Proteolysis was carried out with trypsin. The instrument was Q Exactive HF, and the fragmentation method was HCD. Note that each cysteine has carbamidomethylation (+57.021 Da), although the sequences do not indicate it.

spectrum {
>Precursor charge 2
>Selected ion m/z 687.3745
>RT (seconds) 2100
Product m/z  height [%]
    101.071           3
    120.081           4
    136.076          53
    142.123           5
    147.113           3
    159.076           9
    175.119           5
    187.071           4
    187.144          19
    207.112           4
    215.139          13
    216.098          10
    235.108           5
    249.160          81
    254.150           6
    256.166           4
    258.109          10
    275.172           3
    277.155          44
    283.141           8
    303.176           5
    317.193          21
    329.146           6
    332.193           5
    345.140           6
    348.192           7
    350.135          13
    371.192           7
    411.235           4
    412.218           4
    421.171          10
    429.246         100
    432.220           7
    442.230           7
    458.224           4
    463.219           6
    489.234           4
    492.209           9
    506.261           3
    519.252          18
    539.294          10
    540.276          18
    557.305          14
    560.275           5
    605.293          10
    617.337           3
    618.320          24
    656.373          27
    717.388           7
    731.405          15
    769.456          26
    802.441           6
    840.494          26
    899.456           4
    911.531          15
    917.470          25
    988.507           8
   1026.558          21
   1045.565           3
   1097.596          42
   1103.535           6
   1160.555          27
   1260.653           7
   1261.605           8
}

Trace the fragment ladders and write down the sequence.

The uncharged mass of the precursor at m/z 687.3745 (2+) is 1372.734 Da.

y-ion series, C-terminus onward, starting at 19.018 (water plus a proton):
y1 147.113: +128.095 = K
y2 275.172: +128.059 = Q
y3 332.193: +57.021 = G
y4 429.246: +97.053 = P
y5 557.305: +128.059 = Q
y6 656.373: +99.068 = V
y7 769.456: +113.083 = L/I
y8 840.494: +71.038 = A
y9 911.531: +71.037 = A
y10 1026.558: +115.027 = D
y11 1097.596: +71.038 = A
y12 1260.653: +163.057 = Y
From: last y ion; to: whole peptide (MH+); difference: 113.09 = L/I

b series read N-terminus first; origin at a proton (1.007):
b2 277.155: +276.148 = possibly L/I + Y (order not shown)
b3 348.192: +71.037 = A
b4 463.219: +115.027 = D
b6 605.293: +142.074 = possibly A + A

The peptide matched here is IYADAALVQPGQK; its mass is calculated as 1372.735 Da. Caveat: nothing in these steps tells L from I.

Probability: 99%
Ion assignments:
101.071 immonium Q
136.076 immonium Y
147.113 y1
159.076 int(AD-CO)
187.071 int(AD)
207.112 int(YA-CO)
235.108 int(YA)
249.160 a2
256.166 int(AAL)
258.109 int(ADA)
275.172 y2
277.155 b2
283.141 int(QPG)
329.146 int(ADAA)
332.193 y3
348.192 b3
350.135 int(YAD)
371.192 int(DAAL)
411.235 y4-H2O
412.218 y4-NH3
421.171 int(YADA)
429.246 y4
463.219 b4
540.276 y5-NH3
557.305 y5
605.293 b6
656.373 y6
769.456 y7
840.494 y8
911.531 y9
1026.558 y10
1097.596 y11
1260.653 y12